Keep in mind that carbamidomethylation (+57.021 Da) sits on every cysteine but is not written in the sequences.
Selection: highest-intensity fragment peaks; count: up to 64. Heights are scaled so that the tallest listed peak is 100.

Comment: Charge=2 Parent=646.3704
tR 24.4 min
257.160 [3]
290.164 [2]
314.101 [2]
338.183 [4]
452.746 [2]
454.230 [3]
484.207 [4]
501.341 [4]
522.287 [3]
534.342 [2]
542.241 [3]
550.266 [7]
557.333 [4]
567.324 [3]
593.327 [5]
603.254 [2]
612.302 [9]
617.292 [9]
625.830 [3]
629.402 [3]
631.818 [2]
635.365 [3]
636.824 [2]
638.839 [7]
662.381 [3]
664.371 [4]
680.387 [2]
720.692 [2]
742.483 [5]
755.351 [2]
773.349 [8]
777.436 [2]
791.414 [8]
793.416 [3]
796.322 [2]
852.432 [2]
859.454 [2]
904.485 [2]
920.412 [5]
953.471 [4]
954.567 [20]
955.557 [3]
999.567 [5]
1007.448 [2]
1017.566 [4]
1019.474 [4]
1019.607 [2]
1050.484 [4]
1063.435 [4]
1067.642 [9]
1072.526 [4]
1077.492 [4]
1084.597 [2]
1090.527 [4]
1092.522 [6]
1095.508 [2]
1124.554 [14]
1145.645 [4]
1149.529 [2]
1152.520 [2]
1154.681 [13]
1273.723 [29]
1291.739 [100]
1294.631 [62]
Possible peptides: {"HSLPDIQLLQK": "very high"}
Mods: none
Chemical formula: C58H98N16O17
Monoisotopic mass: 1290.7296 Da
Precursor error: -2.6 ppm
Protein: Multimerin-1 (MMRN1, Q13201)
Residues: 951-961
Protein's organism: Homo sapiens
Observed mass: 1290.726 Da
Order not fixed by the main ion series: P4-D5
Fragment annotation:
y2-18: 257.160
b3: 338.183
b8^2: 452.746
y4: 501.341
b5: 550.266
y5: 629.402
y6: 742.483
b7: 791.414
b8: 904.485
y8: 954.567
b9-18: 999.567
b9: 1017.566
y9: 1067.642
b10: 1145.645
y10: 1154.681
parent: 1291.739

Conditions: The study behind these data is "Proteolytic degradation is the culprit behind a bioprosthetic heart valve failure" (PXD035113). Organism(s): Homo sapiens. The proteins had been digested by trypsin. Note that the instrument was maXis.